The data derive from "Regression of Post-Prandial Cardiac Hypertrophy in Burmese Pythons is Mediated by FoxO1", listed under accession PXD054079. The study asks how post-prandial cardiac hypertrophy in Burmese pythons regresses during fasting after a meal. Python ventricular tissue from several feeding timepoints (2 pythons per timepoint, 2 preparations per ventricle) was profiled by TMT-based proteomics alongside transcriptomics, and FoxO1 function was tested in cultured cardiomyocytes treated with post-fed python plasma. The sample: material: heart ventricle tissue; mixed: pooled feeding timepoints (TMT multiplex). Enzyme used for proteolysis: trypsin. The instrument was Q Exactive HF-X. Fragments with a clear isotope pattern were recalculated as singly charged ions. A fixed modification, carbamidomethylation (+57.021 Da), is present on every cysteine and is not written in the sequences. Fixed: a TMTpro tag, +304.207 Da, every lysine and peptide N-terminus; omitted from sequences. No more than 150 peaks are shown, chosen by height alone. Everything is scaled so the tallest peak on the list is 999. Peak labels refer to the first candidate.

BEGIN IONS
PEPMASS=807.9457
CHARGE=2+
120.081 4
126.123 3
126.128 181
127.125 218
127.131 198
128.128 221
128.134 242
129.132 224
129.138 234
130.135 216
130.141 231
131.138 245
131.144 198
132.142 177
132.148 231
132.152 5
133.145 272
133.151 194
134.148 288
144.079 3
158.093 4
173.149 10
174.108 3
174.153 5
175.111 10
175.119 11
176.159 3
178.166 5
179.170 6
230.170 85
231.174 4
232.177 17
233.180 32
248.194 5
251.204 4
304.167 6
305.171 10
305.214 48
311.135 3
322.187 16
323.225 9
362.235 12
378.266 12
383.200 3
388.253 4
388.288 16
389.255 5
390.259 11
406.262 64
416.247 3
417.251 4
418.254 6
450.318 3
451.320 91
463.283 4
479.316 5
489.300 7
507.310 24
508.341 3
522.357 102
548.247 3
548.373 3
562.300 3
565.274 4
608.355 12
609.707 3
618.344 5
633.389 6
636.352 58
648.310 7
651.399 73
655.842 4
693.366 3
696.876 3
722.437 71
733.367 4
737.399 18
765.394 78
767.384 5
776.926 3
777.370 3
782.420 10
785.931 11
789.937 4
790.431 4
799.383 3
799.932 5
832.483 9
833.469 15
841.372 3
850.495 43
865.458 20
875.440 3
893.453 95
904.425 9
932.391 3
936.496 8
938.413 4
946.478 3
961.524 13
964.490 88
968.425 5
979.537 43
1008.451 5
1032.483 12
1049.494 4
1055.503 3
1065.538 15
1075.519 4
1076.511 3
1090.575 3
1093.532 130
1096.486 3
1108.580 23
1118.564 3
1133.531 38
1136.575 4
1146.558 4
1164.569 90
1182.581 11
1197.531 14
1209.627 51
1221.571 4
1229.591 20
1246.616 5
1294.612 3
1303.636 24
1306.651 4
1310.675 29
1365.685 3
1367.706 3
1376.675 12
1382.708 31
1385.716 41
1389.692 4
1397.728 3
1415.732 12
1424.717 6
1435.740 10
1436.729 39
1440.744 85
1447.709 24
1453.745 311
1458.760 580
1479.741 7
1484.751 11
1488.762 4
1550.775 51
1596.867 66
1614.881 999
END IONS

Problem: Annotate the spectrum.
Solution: 451.32 is y1 | 522.36 is y2 | 651.40 is y3 | 722.44 is y4 | 850.50 is y5 | 979.54 is y6 | 1108.58 is y7 | 1209.63 is y8 | 406.26 is b1 | 507.31 is b2 | 636.35 is b3 | 765.39 is b4 | 893.45 is b5 | 964.49 is b6 | 1093.53 is b7 | 1164.57 is b8 | 633.39 is y3-18 | 832.48 is y5-18 | 833.47 is y5-17 | 961.52 is y6-18 | 1090.58 is y7-18 | 489.30 is b2-18 | 618.34 is b3-18 | 875.44 is b5-18 | 946.48 is b6-18 | 1075.52 is b7-18 | 1146.56 is b8-18 | 378.27 is a1 | 479.32 is a2 | 608.36 is a3 | 737.40 is a4 | 865.46 is a5 | 936.50 is a6 | 1065.54 is a7 | 1136.58 is a8 | 1614.88 is precursor | 305.21 is tag ion | 126.12 is reporter | 126.13 is reporter | 127.13 is reporter | 127.13 is reporter | 128.13 is reporter | 128.13 is reporter | 129.13 is reporter | 129.14 is reporter | 130.14 is reporter | 130.14 is reporter | 131.14 is reporter | 131.14 is reporter | 132.14 is reporter | 132.15 is reporter | 132.15 is reporter | 133.15 is reporter | 133.15 is reporter | 134.15 is reporter

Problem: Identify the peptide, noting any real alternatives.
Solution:
1. TTEEQAEAK (prob. 99%)